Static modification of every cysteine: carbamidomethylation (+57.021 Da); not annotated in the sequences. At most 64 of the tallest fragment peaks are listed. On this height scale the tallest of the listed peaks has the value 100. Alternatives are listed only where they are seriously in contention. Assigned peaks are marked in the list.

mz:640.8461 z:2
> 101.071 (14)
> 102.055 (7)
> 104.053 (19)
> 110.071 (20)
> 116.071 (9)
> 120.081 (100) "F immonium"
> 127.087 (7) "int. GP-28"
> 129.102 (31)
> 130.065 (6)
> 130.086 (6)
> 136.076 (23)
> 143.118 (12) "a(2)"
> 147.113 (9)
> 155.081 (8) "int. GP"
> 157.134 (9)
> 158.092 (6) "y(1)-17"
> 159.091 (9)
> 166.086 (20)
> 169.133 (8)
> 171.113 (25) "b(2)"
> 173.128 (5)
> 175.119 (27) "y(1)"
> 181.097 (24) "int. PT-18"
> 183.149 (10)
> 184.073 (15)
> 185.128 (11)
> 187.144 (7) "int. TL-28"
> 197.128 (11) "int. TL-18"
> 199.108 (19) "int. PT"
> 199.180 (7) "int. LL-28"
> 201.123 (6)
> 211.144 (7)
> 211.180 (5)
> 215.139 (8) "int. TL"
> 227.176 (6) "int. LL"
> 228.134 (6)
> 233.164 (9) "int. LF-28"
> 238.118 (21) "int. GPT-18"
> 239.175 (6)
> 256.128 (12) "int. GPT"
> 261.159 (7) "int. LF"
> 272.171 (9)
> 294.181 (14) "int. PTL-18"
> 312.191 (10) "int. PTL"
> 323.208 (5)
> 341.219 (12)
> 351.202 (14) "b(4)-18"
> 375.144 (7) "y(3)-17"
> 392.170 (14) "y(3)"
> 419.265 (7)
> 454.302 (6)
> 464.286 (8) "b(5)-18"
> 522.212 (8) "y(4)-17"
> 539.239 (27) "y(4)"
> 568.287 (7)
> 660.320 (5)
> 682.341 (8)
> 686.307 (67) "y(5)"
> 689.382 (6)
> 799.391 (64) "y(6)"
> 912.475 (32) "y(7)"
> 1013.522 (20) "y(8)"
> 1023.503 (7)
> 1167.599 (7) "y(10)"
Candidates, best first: {"LGPTLLFFGCR": "almost certain, 99%"}
PTMs: only the fixed ones | Elemental formula: C60H93N15O14S | Monoisotopic mass: 1279.6747 Da | Precursor mass error: +2.3 ppm | Intensity explained: 65% | Backbone bonds with an ion: 9 of 10 | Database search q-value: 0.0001 | Protein: NADPH-dependent FMN/FAD containing oxidoreductase (NCU09727, Q7SEJ6) | Location: 560-570 | Organism: Neurospora crassa | Observed mass: 1279.678 Da

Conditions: Organism of origin: Neurospora crassa. Recorded for this sample: strain: FGSC 2489; genotype: wild type; medium: Vogel's salts, pre-grown on 2% sucrose; treatment: glucomannodextrins; dose: 2 mM; time: 2 minute. The sample was digested using trypsin. The instrument in this experiment was Q Exactive.